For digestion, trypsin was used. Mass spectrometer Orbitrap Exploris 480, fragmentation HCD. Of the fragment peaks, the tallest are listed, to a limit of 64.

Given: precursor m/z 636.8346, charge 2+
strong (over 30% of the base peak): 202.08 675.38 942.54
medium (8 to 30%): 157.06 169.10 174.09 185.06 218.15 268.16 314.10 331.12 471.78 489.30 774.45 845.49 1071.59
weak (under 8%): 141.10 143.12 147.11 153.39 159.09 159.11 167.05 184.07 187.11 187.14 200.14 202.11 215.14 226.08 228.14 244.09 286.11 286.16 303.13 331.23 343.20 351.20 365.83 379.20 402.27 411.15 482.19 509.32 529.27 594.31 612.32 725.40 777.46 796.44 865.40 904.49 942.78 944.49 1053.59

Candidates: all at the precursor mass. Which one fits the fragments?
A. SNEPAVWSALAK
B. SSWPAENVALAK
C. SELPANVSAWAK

A

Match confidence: firm
Matched peaks: 141.10 (int. PA-28); 147.11 (y1); 159.09 (imm W); 169.10 (int. PA); 174.09 (a2); 184.07 (b2-18); 185.06 (b2-17); 200.14 (y2-18); 202.08 (b2); 218.15 (y2); 226.08 (int. NE-18); 244.09 (int. NE); 268.16 (int. PAV); 286.16 (int. VW); 303.13 (a3); 314.10 (b3-17); 331.12 (b3); 331.23 (y3); 343.20 (int. SALA); 402.27 (y4); 411.15 (b4-17); 471.78 (y9^2); 482.19 (b5-17); 489.30 (y5); 612.32 (int. PAVWSA); 675.38 (y6); 774.45 (y7); 845.49 (y8); 942.54 (y9); 1071.59 (y10)